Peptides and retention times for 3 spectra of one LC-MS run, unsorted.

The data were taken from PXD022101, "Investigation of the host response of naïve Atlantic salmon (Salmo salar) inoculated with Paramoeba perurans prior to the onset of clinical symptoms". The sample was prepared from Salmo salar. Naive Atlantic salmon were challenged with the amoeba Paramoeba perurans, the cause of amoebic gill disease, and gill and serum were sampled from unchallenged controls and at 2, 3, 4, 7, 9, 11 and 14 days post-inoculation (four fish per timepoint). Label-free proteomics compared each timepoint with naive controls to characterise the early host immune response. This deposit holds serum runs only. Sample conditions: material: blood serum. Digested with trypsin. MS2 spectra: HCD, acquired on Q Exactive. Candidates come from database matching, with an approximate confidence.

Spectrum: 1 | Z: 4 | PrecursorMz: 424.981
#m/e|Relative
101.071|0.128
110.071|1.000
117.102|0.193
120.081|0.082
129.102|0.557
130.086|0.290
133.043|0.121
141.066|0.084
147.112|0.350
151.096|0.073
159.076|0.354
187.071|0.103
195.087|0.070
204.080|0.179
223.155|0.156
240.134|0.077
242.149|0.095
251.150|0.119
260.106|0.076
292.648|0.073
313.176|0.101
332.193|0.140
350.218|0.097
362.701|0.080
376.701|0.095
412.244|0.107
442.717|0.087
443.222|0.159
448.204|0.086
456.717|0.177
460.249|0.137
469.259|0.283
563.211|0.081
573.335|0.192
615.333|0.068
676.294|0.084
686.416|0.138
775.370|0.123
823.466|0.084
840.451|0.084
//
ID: VC(cam)AGHHIVHIIQGQK
Est. probability: 99%
Lower-ranked matches: none in contention
Interpreted peaks: imm H (110.07) | y1-H2O (129.10) | y1 (147.11) | y1-NH3 (130.09) | y5 (573.34) | y4-NH3 (443.22) | HI-CO internal (223.16) | y3 (332.19) | y6 (686.42) | y4 (460.25) | imm Q (101.07) | b7 (775.37) | imm C(cam) (133.04) | HI internal (251.15) | y7(2+) (412.24) | HIV internal (350.22) | IQ internal (242.15) | y7 (823.47) | b2 (260.11) | GH internal (195.09)
Eluted at 16.0 min

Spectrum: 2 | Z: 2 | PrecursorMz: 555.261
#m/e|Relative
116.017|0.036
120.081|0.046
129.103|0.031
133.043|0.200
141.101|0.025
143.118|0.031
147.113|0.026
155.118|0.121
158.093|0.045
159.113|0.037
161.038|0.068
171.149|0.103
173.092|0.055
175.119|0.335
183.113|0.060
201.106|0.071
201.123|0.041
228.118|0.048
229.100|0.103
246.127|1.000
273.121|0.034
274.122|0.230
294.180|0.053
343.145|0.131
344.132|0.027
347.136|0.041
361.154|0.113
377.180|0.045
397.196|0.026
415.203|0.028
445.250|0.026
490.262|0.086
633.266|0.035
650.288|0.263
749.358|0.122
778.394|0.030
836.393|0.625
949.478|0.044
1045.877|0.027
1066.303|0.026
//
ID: C(cam)LSVC(cam)LSDR
Est. probability: 90%
Lower-ranked matches: none in contention
Interpreted peaks: a2 (246.13) | y7 (836.39) | y1 (175.12) | y5 (650.29) | b2 (274.12) | a1 (133.04) | b3-H2O (343.15) | y6 (749.36) | b3 (361.15) | y4 (490.26) | LS-H2O internal (183.11) | y1-NH3 (158.09) | y3 (377.18) | y8 (949.48) | LS internal (201.12) | SVC(cam) internal (347.14) | y5-NH3 (633.27) | y2-NH3 (273.12)
Eluted at 25.7 min

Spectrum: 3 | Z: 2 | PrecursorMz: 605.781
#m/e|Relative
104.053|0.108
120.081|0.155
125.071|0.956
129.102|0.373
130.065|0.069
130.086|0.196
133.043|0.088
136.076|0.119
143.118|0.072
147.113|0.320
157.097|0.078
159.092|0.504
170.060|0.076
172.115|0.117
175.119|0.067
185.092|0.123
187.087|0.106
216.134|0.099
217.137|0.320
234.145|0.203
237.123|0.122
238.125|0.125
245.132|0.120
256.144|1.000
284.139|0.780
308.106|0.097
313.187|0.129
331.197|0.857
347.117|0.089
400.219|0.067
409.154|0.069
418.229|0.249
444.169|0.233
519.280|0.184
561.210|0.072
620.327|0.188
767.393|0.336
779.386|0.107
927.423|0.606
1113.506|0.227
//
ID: PWC(cam)FTTSPSK
Est. probability: 99%
Lower-ranked matches: none in contention
Interpreted peaks: a2 (256.14) | y3 (331.20) | b2 (284.14) | y8 (927.42) | imm W (159.09) | y1-H2O (129.10) | y7 (767.39) | y1 (147.11) | y4 (418.23) | b3 (444.17) | y9 (1113.51) | y2 (234.15) | y1-NH3 (130.09) | y6 (620.33) | y5 (519.28) | imm F (120.08) | y3-H2O (313.19) | SP internal (185.09) | y2-H2O (216.13) | C(cam)F internal (308.11) | WC(cam) internal (347.12) | imm C(cam) (133.04) | SP-CO internal (157.10) | C(cam)FT internal (409.15) | y4-H2O (400.22)
Eluted at 30.1 min